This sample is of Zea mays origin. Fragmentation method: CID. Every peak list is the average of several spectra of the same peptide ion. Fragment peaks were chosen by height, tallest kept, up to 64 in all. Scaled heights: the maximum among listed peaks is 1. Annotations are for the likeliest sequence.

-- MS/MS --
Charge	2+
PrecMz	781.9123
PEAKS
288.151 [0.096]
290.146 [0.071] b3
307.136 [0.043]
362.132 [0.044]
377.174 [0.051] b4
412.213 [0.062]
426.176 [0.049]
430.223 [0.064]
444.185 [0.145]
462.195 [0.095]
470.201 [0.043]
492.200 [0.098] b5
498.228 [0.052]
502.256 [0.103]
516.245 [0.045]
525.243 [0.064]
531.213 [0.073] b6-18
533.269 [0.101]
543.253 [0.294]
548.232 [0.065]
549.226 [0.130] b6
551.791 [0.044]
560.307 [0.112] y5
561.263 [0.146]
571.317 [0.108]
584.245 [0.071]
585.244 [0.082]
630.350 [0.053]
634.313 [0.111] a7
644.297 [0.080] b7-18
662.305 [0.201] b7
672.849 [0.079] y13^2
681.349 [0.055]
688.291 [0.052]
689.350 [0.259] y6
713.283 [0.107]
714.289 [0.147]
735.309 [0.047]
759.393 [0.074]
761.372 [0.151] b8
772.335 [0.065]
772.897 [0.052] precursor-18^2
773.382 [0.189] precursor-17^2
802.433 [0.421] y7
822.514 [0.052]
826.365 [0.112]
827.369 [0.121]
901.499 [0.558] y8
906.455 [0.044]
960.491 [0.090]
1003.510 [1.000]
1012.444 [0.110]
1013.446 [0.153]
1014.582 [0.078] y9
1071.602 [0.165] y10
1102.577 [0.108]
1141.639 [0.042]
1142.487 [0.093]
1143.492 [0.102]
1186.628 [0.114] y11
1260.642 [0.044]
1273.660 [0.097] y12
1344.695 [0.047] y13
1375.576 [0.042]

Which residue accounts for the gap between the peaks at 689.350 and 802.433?
The spacing of 113.083 matches leucine or isoleucine (L/I), whose residue mass is 113.084.

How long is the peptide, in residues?
15 residues in total.

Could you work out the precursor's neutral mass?
1561.810 Da; that is (m/z − 1.00728) times 2.

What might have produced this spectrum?
FAASDGIVLENLASR
Posterior probability: 99%

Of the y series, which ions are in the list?
y5, y6, y7, y8, y9, y10, y11, y12 and y13.

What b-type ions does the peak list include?
b3, b4, b5, b6, b7 and b8.

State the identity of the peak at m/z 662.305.
The peak at m/z 662.305 comes from b7, that is, the first 7 residues (FAASDGI), charge 1+.